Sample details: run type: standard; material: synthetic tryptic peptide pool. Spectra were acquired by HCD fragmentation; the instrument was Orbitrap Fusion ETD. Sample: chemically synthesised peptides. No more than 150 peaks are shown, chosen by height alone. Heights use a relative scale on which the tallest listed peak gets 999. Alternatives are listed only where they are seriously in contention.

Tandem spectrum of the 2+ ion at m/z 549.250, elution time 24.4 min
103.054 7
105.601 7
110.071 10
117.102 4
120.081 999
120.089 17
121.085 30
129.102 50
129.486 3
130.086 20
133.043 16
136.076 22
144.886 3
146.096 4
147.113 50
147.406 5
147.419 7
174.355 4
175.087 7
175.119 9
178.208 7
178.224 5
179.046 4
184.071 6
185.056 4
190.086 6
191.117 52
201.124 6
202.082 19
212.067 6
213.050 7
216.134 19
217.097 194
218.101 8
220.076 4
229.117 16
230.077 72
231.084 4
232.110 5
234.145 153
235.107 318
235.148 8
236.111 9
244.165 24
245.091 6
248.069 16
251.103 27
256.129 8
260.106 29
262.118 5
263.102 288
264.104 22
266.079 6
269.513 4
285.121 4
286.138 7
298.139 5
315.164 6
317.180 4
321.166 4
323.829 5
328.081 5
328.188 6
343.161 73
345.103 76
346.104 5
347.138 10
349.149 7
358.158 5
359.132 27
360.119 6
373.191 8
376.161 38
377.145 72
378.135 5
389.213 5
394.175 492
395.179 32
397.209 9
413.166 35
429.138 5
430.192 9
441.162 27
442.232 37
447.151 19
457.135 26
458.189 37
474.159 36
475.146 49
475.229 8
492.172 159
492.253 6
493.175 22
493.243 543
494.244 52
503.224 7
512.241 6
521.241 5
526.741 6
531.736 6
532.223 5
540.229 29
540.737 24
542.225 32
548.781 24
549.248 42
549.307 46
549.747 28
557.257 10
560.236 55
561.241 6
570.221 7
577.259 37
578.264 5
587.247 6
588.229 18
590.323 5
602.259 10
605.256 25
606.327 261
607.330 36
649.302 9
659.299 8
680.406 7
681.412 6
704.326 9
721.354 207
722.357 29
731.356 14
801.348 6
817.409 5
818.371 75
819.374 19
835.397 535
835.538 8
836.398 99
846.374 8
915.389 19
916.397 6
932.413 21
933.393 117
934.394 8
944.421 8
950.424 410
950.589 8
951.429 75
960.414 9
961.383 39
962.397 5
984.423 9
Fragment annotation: y1 +K = 147.113 | y2 +S = 234.145 | y3 +C(cam) = 394.175 | y4 +V = 493.243 | y5 +I = 606.327 | y6 +D = 721.354 | y7 +N = 835.397 | y8 +D = 950.424 | b2 +FD = 263.102 | b3 +N = 377.145 | b4 +D = 492.172 | b5 +I = 605.256 | b6 +V = 704.326 | y1-H2O = 129.102 | y1-NH3 = 130.086 | y2-H2O = 216.134 | y3-H2O = 376.161 | y4-H2O = 475.229 | y7-NH3 = 818.371 | y8-H2O = 932.413 | b2-H2O = 245.091 | b3-H2O = 359.132 | b3-NH3 = 360.119 | b4-H2O = 474.159 | b4-NH3 = 475.146 | b5-H2O = 587.247 | b5-NH3 = 588.229 | a2 = 235.107 | a3 = 349.149 | a5 = 577.259 | parent++ = 549.248 | int DI-CO = 201.124 | int DN-CO = 202.082 | int C(cam)S-CO = 220.076 | int DI = 229.117 | int DN = 230.077 | int VC(cam)-CO = 232.110 | int C(cam)S = 248.069 | int VC(cam) = 260.106 | int DIV = 328.188 | int NDI = 343.161 | int DND = 345.103 | int VC(cam)S = 347.138 | int IVC(cam) = 373.191 | int NDIV = 442.232 | int DNDI = 458.189 | imm(F) = 120.081 | imm(C(cam)) = 133.043 | imm(F) iso1 = 121.085 | int DN iso1 = 231.084 | y2 iso1 = 235.148 | a2 iso1 = 236.111 | b2 iso1 = 264.104 | int DND iso1 = 346.104 | y3 iso1 = 395.179 | b4 iso1 = 493.175 | y4 iso1 = 494.244 | parent++ iso1 = 549.747 | a5 iso1 = 578.264 | y5 iso1 = 607.330 | y6 iso1 = 722.357 | y7-NH3 iso1 = 819.374 | y7 iso1 = 836.398 | y8 iso1 = 951.429
Shortlist:
  FDNDIVC(cam)SK: 99%
Monoisotopic mass: 1096.4859 Da | Measured neutral mass: 1096.485 Da | Peptide ends: one end was not made by the enzyme | Stretches of unproven order: none